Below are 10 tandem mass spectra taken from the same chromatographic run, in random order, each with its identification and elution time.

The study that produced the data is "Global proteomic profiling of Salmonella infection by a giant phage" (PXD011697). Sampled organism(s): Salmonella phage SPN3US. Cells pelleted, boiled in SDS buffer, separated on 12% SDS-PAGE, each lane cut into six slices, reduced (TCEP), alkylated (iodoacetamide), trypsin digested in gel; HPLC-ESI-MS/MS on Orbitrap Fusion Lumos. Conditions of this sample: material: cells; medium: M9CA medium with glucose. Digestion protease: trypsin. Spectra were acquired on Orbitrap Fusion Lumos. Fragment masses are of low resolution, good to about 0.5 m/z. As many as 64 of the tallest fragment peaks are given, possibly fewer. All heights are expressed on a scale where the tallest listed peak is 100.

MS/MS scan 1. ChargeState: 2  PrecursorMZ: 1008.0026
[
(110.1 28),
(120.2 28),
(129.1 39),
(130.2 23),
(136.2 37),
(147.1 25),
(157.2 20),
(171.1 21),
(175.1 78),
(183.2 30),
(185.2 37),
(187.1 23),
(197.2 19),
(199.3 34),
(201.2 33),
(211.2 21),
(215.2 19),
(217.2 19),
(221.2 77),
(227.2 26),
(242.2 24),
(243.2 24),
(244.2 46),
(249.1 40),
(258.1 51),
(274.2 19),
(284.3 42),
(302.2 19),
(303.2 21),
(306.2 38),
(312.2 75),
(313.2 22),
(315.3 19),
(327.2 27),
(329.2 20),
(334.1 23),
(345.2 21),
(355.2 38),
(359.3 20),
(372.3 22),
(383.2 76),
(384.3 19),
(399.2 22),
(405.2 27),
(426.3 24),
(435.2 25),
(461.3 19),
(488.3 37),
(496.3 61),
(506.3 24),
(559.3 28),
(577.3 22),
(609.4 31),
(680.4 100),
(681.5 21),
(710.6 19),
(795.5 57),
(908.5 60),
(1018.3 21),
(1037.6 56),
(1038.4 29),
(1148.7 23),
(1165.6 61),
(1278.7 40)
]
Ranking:
  TFGEAAC(+57.02)LQELDALLAHR: confident, 99%
Ion assignments:
  680.4 y6
  175.1 y1
  221.2 a2
  383.2 y3
  312.2 y2
  496.3 y4
  1165.6 y10
  908.5 y8
  795.5 y7
  1037.6 y9
  249.1 b2
  1278.7 y11
  306.2 b3
  488.3 b5-H2O
  609.4 y5
  1038.4 y9 M+1
  110.1 imm. H
  559.3 b6-H2O
  435.2 b4
  506.3 b5
  1148.7 y10-NH3
  577.3 b6
  681.5 y6 M+1
  157.2 y1-H2O
  384.3 y3 M+1
Eluted at 90.4 min

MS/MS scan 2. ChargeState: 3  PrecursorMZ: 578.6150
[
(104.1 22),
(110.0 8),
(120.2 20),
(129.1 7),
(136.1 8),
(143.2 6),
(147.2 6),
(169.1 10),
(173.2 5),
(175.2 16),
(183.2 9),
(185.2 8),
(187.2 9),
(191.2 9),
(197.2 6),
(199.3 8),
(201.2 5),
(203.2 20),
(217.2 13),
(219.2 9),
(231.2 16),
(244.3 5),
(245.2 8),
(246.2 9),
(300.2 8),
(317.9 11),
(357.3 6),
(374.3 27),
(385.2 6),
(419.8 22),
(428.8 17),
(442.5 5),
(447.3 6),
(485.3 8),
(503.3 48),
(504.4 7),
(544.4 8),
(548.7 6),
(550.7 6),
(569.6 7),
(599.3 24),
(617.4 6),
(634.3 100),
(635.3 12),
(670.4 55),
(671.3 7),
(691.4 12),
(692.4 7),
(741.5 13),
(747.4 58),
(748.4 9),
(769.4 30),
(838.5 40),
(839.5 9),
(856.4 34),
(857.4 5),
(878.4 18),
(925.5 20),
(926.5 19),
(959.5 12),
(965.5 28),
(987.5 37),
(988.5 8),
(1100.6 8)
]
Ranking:
  RPETDAVSMLMEQAR: confident, 99%
Ion assignments:
  634.3 y5
  747.4 y6
  670.4 b6
  503.3 y4
  838.5 b8-H2O
  987.5 b9
  856.4 b8
  769.4 b7
  965.5 y8
  374.3 y3
  599.3 b5
  104.1 imm. M
  419.8 b8-H2O^2+
  878.4 y7
  428.8 b8^2+
  175.2 y1
  635.3 y5 M+1
  317.9 y5^2+
  839.5 b8-H2O M+1
  748.4 y6 M+1
  246.2 y2
  300.2 b5^2+
  1100.6 b10
  485.3 y4-H2O or b9-H2O^2+
  988.5 b9 M+1
  671.3 b6 M+1
  504.4 y4 M+1
  129.1 a1
  357.3 y3-NH3
  385.2 b7^2+
  857.4 b8 M+1
Eluted at 69.7 min

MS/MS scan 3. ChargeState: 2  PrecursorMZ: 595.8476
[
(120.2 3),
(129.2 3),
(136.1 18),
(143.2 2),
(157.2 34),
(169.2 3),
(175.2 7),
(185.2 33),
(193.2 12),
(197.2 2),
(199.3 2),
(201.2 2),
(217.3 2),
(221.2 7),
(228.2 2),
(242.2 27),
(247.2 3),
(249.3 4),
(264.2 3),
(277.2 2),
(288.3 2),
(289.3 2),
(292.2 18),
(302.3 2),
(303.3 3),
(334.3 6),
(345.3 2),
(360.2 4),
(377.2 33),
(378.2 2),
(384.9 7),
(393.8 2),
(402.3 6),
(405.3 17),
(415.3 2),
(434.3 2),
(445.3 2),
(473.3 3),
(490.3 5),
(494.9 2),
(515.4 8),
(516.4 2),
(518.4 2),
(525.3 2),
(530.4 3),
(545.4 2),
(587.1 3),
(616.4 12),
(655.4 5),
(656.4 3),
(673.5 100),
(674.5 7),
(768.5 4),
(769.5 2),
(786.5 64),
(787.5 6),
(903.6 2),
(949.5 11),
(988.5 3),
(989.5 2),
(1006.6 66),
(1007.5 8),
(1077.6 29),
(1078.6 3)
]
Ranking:
  IAGYLGTLNLR: confident, 99%
Ion assignments:
  673.5 y6
  1006.6 y9
  786.5 y7
  157.2 a2
  185.2 b2
  377.2 a4
  1077.6 y10
  242.2 b3
  136.1 imm. Y
  405.3 b4
  616.4 y5
  949.5 y8
  1007.5 y9 M+1
  515.4 y4
  175.2 y1
  674.5 y6 M+1
  402.3 y3
  787.5 y7 M+1
  655.4 y6-H2O
  490.3 a5
  768.5 y7-H2O
  587.1 precursor-H2O^2+
  1078.6 y10 M+1
  288.3 y2
  393.8 y7^2+
  518.4 b5
  516.4 y4 M+1
Eluted at 68.7 min

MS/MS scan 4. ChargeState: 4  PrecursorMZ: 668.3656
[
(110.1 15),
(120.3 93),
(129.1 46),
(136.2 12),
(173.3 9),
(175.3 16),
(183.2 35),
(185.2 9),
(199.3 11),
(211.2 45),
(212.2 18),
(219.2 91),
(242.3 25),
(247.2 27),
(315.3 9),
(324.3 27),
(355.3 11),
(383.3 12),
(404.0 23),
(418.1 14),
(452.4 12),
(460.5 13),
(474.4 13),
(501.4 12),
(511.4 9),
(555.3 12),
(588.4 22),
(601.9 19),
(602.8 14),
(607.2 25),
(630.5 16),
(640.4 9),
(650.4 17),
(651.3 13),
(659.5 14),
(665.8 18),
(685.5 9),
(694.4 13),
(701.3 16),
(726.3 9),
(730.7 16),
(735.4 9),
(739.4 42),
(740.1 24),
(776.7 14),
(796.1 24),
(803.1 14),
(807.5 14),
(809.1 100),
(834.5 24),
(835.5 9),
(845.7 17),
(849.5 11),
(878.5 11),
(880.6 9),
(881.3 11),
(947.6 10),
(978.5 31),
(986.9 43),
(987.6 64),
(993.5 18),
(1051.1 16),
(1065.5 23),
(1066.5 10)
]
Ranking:
  FVPLLKPDGLLFAGHSENFSNLVR: confident, 99%
Ion assignments:
  809.1 y22^3+
  120.3 imm. F
  219.2 a2
  986.9 y18^2+
  739.4 y13^2+
  978.5 y8
  247.2 b2
  796.1 y14^2+
  1065.5 y9
  588.4 y5
  665.8 y12^2+
  701.3 y19^3+
  1051.1 y19^2+
  175.3 y1
  630.5 y11^2+
  110.1 imm. H
  776.7 y21^3+
  501.4 y4
  881.3 y16^2+
  849.5 y7
  1066.5 y9 M+1
  735.4 y6
Eluted at 90.7 min

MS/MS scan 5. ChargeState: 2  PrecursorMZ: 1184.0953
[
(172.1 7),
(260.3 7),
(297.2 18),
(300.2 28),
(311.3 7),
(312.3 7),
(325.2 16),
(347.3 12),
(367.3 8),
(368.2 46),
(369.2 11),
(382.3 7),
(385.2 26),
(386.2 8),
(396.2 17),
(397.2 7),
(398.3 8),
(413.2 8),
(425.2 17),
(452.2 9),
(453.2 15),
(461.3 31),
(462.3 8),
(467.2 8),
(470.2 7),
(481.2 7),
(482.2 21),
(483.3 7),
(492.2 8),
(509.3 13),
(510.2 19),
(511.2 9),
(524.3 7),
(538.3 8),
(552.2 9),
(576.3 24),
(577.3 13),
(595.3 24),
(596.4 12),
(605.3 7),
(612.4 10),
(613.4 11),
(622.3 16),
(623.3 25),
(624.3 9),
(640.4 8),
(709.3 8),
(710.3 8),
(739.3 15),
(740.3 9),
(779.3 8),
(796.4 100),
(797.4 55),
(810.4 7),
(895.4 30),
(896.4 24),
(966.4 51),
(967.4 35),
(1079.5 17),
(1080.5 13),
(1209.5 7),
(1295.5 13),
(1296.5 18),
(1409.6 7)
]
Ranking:
  AGNGLGGLSTMLSEIAVGYDNSLK: confident, 99%
Ion assignments:
  796.4 y7
  797.4 y7 M+1
  966.4 y9
  967.4 y9 M+1
  461.3 y4
  895.4 y8
  300.2 b4
  385.2 a5
  623.3 b8-NH3
  576.3 y5
  510.2 b7-NH3
  1079.5 y10
  396.2 b5-NH3
  622.3 b8-H2O
  739.3 y6
  453.2 b6-NH3
  1080.5 y10 M+1
  1295.5 y12
  509.3 b7-H2O
  347.3 y3
  612.4 a8
  452.2 b6-H2O
  740.3 y6 M+1
  624.3 b8-NH3 M+1
  709.3 b9-H2O
  413.2 b5
  462.3 y4 M+1
  779.3 y7-NH3
  640.4 b8
  470.2 b6
  260.3 y2
  810.4 b10-H2O
Eluted at 112.3 min

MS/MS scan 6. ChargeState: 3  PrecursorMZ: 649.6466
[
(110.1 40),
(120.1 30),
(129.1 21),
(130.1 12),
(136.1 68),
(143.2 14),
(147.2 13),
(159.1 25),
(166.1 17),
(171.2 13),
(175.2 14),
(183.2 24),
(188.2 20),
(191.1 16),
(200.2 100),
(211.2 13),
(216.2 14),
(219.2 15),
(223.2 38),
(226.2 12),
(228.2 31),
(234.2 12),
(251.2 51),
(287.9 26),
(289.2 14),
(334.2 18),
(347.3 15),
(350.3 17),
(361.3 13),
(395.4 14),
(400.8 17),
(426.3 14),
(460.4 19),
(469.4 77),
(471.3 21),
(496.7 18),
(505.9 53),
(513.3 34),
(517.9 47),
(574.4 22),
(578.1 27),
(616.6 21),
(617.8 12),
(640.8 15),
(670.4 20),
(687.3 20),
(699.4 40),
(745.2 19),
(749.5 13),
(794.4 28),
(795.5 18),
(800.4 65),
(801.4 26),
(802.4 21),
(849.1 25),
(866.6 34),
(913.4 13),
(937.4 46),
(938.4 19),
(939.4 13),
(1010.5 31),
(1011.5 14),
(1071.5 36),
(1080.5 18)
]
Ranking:
  HIAHDFTDPLTWSHNR: confident, 99%
Ion assignments:
  469.4 b8^2+
  800.4 y6
  505.9 y8^2+
  251.2 b2
  517.9 b9^2+
  937.4 b8
  699.4 y5
  110.1 imm. H
  223.2 a2
  513.3 y4
  1010.5 y8
  120.1 imm. F
  794.4 a7
  801.4 y6 M+1
  287.9 b5^2+
  849.1 y14^2+
  159.1 imm. W
  574.4 b5 or b10^2+
  687.3 y11^2+
  745.2 y12^2+
  938.4 b8 M+1
  460.4 b8-H2O^2+
  400.8 y6^2+
  350.3 y5^2+
  1011.5 y8 M+1
  289.2 y2
  426.3 y3
  175.2 y1
  361.3 b6^2+
  913.4 y7
Eluted at 57.8 min

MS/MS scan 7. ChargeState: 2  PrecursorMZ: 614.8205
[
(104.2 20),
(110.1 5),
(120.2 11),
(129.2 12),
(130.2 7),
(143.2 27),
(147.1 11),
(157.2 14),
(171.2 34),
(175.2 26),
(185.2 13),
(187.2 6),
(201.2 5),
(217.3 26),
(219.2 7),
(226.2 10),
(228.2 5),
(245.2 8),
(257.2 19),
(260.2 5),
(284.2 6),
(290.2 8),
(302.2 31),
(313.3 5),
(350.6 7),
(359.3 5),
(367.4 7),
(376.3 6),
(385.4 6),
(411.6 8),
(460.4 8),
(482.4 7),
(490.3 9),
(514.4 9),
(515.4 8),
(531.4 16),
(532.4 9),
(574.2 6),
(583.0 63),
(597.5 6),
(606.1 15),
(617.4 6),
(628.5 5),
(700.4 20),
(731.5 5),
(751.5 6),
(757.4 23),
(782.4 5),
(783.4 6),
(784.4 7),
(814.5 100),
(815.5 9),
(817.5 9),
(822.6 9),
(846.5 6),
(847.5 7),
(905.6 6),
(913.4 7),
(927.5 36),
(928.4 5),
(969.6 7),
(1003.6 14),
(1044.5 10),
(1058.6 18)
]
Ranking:
  AVMLGGPLAEDR: confident, 99%
Ion assignments:
  814.5 y8
  927.5 y9
  171.2 b2
  302.2 b3
  143.2 a2
  175.2 y1
  757.4 y7
  104.2 imm. M
  700.4 y6
  1058.6 y10
  606.1 precursor-H2O^2+
  157.2 y1-H2O
  815.5 y8 M+1
  490.3 y4
  290.2 y2
  284.2 b3-H2O
  928.4 y9 M+1
Eluted at 55.1 min

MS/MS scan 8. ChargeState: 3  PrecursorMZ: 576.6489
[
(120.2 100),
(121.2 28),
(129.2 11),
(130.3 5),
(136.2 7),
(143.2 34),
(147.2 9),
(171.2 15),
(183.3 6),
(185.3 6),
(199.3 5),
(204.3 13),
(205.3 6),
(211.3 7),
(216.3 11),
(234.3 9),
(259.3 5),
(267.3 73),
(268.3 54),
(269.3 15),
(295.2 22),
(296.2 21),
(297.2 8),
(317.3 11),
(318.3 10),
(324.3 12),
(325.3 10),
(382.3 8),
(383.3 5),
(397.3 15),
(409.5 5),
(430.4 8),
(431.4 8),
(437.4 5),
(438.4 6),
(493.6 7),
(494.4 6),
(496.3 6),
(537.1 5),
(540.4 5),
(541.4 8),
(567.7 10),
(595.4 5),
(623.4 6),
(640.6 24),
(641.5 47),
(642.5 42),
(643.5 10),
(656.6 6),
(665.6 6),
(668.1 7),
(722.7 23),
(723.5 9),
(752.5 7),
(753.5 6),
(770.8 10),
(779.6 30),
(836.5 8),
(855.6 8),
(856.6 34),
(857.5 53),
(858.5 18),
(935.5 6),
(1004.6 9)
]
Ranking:
  AVIDEQHVLQVVYSK: confident, 99%
Ion assignments:
  143.2 a2
  779.6 y13^2+
  722.7 y12^2+
  171.2 b2
  397.3 y3 or b7^2+
  129.2 y1-H2O
  216.3 y2-H2O
  567.7 b10^2+
  723.5 y6
  234.3 y2
  147.2 y1
  836.5 y7
  136.2 imm. Y
  496.3 y4
  935.5 y8
  665.6 y11^2+
  537.1 y9^2+
  595.4 y5
  199.3 y3^2+
Eluted at 73.9 min

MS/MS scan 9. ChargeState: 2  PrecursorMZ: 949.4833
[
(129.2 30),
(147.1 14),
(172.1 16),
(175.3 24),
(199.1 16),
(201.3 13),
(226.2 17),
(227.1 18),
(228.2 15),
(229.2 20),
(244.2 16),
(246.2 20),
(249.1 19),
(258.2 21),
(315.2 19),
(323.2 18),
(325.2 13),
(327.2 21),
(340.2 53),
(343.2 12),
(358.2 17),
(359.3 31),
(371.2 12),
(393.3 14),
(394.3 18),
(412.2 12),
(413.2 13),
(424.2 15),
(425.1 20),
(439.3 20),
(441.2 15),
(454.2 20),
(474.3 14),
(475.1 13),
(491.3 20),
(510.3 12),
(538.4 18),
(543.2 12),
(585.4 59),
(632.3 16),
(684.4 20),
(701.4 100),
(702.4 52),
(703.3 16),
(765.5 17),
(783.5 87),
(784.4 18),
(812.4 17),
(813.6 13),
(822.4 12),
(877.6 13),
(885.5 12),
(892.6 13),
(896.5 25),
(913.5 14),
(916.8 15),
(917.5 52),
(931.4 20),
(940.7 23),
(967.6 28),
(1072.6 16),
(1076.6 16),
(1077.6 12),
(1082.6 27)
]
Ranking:
  NPQTM(+15.99)DLDALPTPELVK: confident, 99%
Ion assignments:
  783.5 y7
  585.4 y5
  340.2 b3
  359.3 y3
  129.2 y1-H2O
  967.6 y9
  1082.6 y10
  896.5 y8
  940.7 precursor-H2O^2+
  229.2 y2-NH3
  931.4 b8
  246.2 y2
  323.2 b3-NH3
  784.4 y7 M+1
  703.3 b6
  441.2 b4
  424.2 b4-NH3
  147.1 y1
  892.6 y16^2+
  413.2 a4
Eluted at 69.9 min

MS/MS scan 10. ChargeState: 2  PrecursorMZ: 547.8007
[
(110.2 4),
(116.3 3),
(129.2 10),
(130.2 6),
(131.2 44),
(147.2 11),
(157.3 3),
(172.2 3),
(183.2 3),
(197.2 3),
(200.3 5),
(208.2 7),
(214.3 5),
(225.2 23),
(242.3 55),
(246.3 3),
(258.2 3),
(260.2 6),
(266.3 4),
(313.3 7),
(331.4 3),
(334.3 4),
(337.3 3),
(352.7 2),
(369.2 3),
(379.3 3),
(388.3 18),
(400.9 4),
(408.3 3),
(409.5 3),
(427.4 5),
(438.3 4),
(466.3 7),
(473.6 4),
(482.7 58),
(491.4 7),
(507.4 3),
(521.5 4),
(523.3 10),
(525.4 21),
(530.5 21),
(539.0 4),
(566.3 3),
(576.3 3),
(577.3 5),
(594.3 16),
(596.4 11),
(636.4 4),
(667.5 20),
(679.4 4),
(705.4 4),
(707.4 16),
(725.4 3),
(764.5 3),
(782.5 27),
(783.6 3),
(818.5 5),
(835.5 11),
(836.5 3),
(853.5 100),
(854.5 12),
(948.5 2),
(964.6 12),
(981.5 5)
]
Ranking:
  LQADAAHGALK: confident, 99%
Ion assignments:
  853.5 y9
  242.3 b2 or y2-H2O
  782.5 y8
  225.2 b2-NH3
  525.4 y5
  667.5 y7
  388.3 y4
  707.4 b7
  854.5 y9 M+1
  964.6 y10-NH3
  596.4 y6
  147.2 y1
  835.5 b9
  129.2 y1-H2O
  491.4 y10^2+
  260.2 y2
  981.5 y10
  427.4 y9^2+
  214.3 a2
  818.5 b9-NH3
  334.3 y7^2+
  110.2 imm. H
  679.4 a7
  783.6 y8 M+1
  507.4 y5-H2O
  331.4 y3
  948.5 b10
Eluted at 33.9 min